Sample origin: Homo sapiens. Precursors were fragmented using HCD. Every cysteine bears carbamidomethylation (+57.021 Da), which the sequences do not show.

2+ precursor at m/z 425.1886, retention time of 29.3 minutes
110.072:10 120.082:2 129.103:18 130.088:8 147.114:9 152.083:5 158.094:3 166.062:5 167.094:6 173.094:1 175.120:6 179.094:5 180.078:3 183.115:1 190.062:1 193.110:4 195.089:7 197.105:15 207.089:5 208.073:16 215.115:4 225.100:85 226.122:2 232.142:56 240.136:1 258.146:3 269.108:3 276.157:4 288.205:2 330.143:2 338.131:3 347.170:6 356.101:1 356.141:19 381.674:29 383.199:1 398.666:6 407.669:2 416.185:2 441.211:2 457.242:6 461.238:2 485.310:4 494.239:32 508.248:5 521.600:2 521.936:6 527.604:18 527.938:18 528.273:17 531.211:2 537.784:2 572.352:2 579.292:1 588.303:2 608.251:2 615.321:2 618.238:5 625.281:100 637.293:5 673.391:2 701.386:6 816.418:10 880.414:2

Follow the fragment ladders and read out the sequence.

The precursor appears at m/z 425.1886 with charge 2+; its neutral mass is 848.363 Da.

y series, read from the C-terminus, starting from water plus a proton (19.018):
y1 175.120: +156.102 = R
y2 232.142: +57.022 = G
y3 347.170: +115.028 = D
y4 494.239: +147.069 = F
y5 625.281: +131.042 = M
MH+ - last y ion: 224.09 = a gap consistent with H + S

We read the b series from the N-terminus, starting from a proton (1.007):
b2 225.100: +224.093 = a gap consistent with H + S
b3 356.141: +131.041 = M
b5 618.238: +262.097 = a gap consistent with D + F, or M + M
Subtracting water and the last b ion from MH+: 213.12 = a gap consistent with G + R, or N + V

Reading, N- to C-terminus: [224.093]MFDGR (unresolved stretches are given as masses).

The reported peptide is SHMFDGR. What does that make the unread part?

224.093 Da is SH, whose residues add up to 224.091.
The peptide's calculated mass is 848.360 Da.

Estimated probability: 0.99
Fragment assignments: {"imm H": 110.072, "imm F": 120.082, "y1-17": 158.094, "y1": 175.120, "a2": 197.105, "b2-18": 207.089, "y2-17": 215.115, "b2": 225.100, "y2": 232.142, "internal-HM": 269.108, "y3-17": 330.143, "b6^2": 338.131, "y3": 347.170, "b3": 356.141, "y6^2": 381.674, "p-18^2": 416.185, "y4": 494.239, "y5-17": 608.251, "b5": 618.238, "y5": 625.281}